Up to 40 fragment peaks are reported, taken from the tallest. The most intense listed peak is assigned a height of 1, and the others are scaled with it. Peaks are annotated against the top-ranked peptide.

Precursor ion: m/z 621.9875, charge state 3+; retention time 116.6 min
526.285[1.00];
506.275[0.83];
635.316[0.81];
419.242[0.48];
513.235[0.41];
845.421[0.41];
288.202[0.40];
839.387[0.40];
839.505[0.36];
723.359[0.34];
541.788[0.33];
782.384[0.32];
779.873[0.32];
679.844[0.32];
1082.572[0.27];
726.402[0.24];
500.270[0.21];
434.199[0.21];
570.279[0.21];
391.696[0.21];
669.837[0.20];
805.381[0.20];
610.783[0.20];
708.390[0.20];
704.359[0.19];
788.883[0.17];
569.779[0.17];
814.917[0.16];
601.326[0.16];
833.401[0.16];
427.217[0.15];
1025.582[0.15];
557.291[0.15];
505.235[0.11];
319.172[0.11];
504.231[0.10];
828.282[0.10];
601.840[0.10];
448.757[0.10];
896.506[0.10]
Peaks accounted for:
526.29  b5
506.28  y4
635.32  y5
419.24  y3
513.24  y9^2
288.20  y2
782.38  y6
1082.57  b11
726.40  b7
570.28  y10^2 isotope
391.70  y6^2
669.84  y12^2
708.39  b7-H2O
569.78  y10^2
427.22  b4
504.23  y9-H2O^2
896.51  b9
Top candidate: SPEIVSLLGQ(deam)GFESMLR
Conf.: 0.95
Elemental formula: C82H134N20O27S | Mass error: -2.2 ppm | Share of listed intensity explained: 55% | Cleavages seen: 10 of 16 | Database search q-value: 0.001 | Residues the ladder does not order: S1-I4, S6-L7, Q10-G11, L16-R17

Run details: The digestion used trypsin. MS/MS on LTQ Orbitrap Velos, fragmentation by CID.